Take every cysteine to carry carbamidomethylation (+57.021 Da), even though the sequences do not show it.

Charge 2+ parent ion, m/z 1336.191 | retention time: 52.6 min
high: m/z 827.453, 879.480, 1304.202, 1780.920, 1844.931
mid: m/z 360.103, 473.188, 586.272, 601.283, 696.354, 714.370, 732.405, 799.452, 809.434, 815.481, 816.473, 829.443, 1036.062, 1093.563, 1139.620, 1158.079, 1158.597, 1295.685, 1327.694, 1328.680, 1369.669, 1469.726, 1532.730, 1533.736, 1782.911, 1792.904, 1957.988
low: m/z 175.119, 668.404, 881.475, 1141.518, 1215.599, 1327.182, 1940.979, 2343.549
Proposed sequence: LKDEDLLPSKYFEVDFPM[Oxidation]IVTR
How sure: 99%
Mods: oxidation on M18 | Explained intensity: 72% | Bonds covered: 11 of 21 | Protein match: Leucine carboxyl methyltransferase 1 (LCMT1, Q9UIC8) | Position in protein: 108-129 | Protein's organism: Homo sapiens | Precursor neutral mass: 2670.367 Da | Order taken from the database: L1-K2, E4-D5, P8-K10, F12-E13, V14-D15, P17-T21
Peak identities:
m/z 175.119: y1
m/z 360.103: internal DED
m/z 473.188: internal DEDL
m/z 601.283: b5
m/z 668.404: y6-CH4SO
m/z 696.354: b6-H2O
m/z 714.370: b6
m/z 732.405: y6
m/z 799.452: a7
m/z 809.434: b7-H2O
m/z 815.481: y7-CH4SO
m/z 827.453: b7
m/z 879.480: y7
m/z 1036.062: y17^2
m/z 1093.563: y9
m/z 1139.620: b10
m/z 1158.079: y19^2
m/z 1215.599: y20^2
m/z 1327.182: precursor-H2O^2
m/z 1327.694: precursor-NH3^2
m/z 1369.669: y11
m/z 1532.730: y12
m/z 1533.736: y12+i
m/z 1780.920: y15-CH4SO
m/z 1792.904: b15
m/z 1844.931: y15
m/z 1940.979: y16-NH3
m/z 1957.988: y16

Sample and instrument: Sampled organism(s): Homo sapiens. The proteins had been digested by trypsin. Acquired with HCD fragmentation.